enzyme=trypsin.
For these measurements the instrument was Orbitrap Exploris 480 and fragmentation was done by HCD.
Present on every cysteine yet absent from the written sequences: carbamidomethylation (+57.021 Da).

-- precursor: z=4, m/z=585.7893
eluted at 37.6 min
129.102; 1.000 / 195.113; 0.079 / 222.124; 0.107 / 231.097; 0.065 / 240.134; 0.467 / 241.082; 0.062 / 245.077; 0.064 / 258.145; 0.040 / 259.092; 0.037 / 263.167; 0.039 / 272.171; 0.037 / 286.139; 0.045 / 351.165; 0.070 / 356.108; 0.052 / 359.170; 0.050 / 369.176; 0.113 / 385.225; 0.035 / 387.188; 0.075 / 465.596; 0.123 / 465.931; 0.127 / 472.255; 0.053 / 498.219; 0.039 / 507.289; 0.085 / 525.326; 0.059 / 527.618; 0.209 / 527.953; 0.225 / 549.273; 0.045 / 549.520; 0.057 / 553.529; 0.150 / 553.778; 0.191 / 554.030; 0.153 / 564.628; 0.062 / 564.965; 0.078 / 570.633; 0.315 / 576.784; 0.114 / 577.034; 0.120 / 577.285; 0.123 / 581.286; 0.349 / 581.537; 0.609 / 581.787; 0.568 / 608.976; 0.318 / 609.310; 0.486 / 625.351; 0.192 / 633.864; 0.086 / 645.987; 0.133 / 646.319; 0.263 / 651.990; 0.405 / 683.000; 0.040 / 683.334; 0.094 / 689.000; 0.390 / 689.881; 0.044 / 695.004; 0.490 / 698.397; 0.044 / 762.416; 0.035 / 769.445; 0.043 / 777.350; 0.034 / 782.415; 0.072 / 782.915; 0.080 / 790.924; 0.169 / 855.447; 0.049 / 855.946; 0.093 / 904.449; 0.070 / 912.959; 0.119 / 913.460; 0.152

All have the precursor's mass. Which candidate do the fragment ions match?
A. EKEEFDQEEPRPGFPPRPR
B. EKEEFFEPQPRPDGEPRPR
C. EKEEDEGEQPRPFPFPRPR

C; EKEEDEGEQPRPFPFPRPR.

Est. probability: 0.99
Matched peaks: parent-NH3^4+ (581.54); parent-NH3^4+ M+1 (581.79); y17^3+ (695.00); y15^3+ M+1 (609.31); b2-H2O (240.13); y16^3+ (651.99); parent-H2O^4+ (581.29); y15^3+ (608.98); y14^3+ (570.63); y13^3+ M+1 (527.95); y13^3+ (527.62); y10-NH3^2+ (625.35); y18^4+ M+1 (553.78); y13^2+ (790.92); y18^4+ M+2 (554.03); y15^2+ M+1 (913.46); y18^4+ (553.53); y11^3+ M+1 (465.93); y11^3+ (465.60); y15^2+ (912.96); b3-H2O (369.18); y14^2+ M+1 (855.95); y10^2+ (633.86); y8^2+ (507.29); y13-NH3^2+ M+1 (782.92); b3 (387.19); y13-NH3^2+ (782.42); y15-NH3^2+ (904.45); internal EE-CO (231.10); internal ED (245.08); internal EE-H2O (241.08); y4 (525.33); y14^2+ (855.45); y6 (769.45); b2 (258.15); b4-H2O (498.22); y4^2+ (263.17); y2 (272.17); internal EE (259.09); y6^2+ (385.23); y12^2+ (762.42); b13-H2O^2+ (777.35)